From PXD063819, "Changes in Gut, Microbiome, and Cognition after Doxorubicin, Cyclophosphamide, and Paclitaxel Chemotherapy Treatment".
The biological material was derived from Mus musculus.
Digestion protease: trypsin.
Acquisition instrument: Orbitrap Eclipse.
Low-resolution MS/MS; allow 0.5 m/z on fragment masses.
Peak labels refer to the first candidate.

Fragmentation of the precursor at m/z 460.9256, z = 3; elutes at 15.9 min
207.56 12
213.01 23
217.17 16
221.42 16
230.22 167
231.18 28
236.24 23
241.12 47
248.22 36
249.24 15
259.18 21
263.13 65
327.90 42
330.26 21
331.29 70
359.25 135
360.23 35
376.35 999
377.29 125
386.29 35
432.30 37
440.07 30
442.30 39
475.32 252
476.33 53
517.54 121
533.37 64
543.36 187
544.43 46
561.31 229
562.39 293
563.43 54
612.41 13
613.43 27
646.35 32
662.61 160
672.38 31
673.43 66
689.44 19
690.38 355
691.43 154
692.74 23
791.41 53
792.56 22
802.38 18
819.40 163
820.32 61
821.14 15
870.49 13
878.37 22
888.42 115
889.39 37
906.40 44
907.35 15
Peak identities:
mz,ion
376.35,y1
475.32,y2
562.39,y3
359.25,b1
561.31,b3
690.38,b4
819.40,b5
906.40,b6
673.43,y4-H2O
442.30,b2-H2O
543.36,b3-H2O
672.38,b4-H2O
888.42,b6-H2O
331.29,a1
432.30,a2
533.37,a3
360.23,b1 isotope
377.29,y1 isotope
476.33,y2 isotope
563.43,y3 isotope
889.39,b6-H2O isotope
907.35,b6 isotope
Ranking:
* [TMT6plex]-ETTEESVK[TMT6plex]: firm
Modifications: a TMT 6/10/11-plex tag on the N-terminus and a TMT 6/10/11-plex tag on K8
Chemical formula: C53[13C]8H103N11[15N]2O22
Theoretical neutral mass: 1379.7550 Da
Backbone bonds with an ion: 6 of 7
Residues the ladder does not order: none